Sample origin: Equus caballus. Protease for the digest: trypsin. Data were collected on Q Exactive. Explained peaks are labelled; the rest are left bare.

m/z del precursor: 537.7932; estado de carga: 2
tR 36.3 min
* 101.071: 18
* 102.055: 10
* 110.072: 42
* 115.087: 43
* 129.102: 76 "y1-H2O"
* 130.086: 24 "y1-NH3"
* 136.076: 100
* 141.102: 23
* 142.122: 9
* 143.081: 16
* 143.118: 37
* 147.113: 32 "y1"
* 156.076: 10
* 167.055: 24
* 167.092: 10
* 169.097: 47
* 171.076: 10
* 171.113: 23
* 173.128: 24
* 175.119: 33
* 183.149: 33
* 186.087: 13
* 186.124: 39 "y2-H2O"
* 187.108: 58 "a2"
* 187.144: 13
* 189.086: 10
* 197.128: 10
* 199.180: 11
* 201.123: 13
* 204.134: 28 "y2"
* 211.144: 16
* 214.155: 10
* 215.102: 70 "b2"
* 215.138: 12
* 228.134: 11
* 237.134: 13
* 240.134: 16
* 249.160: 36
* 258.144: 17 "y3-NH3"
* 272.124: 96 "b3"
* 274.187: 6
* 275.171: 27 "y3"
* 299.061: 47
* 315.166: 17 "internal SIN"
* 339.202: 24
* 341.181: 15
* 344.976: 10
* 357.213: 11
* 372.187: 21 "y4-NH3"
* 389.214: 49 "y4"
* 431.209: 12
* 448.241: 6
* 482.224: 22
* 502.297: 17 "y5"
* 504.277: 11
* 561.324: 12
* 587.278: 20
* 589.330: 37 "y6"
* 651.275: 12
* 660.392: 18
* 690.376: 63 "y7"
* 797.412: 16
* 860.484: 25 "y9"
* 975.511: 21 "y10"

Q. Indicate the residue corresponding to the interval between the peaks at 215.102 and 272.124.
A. The observed gap, 57.022, agrees with the residue mass of glycine (G), 57.021.

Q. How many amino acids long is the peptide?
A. Number of residues: 11.

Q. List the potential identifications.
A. {"VDGLTSINAGK": "very strong, 99%"}

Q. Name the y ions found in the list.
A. y1, y2, y3, y4, y5, y6, y7, y9 and y10.

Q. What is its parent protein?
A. C-1-tetrahydrofolate synthase, cytoplasmic (MTHFD1, A0A9L0SVF2), residues 124 to 134.

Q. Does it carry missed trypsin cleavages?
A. No missed cleavages.